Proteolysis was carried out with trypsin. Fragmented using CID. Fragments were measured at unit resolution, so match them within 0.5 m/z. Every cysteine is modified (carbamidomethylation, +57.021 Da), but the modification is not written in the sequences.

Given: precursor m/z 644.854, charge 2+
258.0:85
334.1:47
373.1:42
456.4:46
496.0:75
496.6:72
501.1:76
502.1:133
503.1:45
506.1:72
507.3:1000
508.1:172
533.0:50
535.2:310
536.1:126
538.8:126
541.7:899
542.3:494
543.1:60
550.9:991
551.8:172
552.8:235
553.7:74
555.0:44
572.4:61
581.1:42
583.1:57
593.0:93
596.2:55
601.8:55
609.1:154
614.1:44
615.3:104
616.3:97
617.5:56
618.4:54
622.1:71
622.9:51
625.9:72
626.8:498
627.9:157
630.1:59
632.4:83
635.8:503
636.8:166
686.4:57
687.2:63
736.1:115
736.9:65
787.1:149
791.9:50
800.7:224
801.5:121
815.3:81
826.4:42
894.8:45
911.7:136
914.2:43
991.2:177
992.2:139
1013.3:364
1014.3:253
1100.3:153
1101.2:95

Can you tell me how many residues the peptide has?
12 residues.

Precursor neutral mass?
From (m/z − 1.00728) × 2 we get 1287.693 Da.

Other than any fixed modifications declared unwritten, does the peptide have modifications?
No, nothing to report.

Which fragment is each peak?
y5 615.3 | y6 +A 686.4 | y9 +PET 1013.3 | y9 2+ 507.3 | y10 +S 1100.3 | y10 2+ 550.9 | y10-H2O 2+ 541.7 | b3-H2O 258.0 | y4 or b5 502.1 | b8 or y7 787.1 | parent-H2O 2+ 635.8 | y9 M+1 1014.3 | y10 M+1 1101.2

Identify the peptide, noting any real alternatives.
STSPETAIEILK 0.99

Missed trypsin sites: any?
It has none.